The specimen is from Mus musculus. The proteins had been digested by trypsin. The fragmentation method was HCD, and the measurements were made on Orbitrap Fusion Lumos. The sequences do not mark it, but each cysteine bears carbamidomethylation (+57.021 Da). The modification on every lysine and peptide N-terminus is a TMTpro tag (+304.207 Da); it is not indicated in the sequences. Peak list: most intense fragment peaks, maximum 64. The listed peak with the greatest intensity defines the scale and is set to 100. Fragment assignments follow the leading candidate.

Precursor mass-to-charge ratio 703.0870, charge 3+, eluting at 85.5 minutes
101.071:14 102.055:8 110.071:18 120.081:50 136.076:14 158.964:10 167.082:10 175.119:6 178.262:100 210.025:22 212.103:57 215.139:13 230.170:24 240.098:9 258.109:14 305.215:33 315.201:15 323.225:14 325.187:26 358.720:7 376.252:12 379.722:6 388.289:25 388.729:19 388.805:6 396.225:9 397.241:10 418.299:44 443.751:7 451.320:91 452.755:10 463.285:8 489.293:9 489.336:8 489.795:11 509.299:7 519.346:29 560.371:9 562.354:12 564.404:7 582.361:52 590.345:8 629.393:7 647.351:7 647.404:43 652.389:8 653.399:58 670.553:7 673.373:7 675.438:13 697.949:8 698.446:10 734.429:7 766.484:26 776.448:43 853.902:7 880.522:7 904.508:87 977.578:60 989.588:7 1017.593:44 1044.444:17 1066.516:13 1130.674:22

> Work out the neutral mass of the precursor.
In daltons, 2106.239, from (m/z − 1.00728) × 3.

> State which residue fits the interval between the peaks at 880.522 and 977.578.
Peak-to-peak difference 97.056; matches proline (P), residue mass 97.053.

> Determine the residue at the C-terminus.
K = lysine.

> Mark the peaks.
451.320 is y1 +K; 582.361 is y2 +M; 653.399 is y3 +A; 766.484 is y4 +L; 880.522 is y5 +N; 977.578 is y6 +P; 489.293 is y6(2+); 418.299 is b1 +L; 519.346 is b2 +T; 647.404 is b3 +Q; 776.448 is b4 +E; 904.508 is b5 +Q; 1017.593 is b6 +L; 1130.674 is b7 +I; 629.393 is b3-18; 212.103 is internal PN; 240.098 is internal QE-18; 258.109 is internal QE; 325.187 is internal IPN; 396.225 is internal PNLA; 101.071 is imm Q; 102.055 is imm E; 305.215 is intact tag; 489.795 is y6(2+)+i

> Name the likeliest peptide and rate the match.
LTQEQLIPNLAMK, 99%

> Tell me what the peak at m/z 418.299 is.
The ion at m/z 418.299 is b1, corresponding to the first residue (L), charge 1+.

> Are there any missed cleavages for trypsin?
No missed cleavages.

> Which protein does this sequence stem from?
E3 ubiquitin-protein ligase CHIP (Stub1, Q9WUD1), residues 276 to 288.

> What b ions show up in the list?
b1, b2, b3, b4, b5, b6 and b7.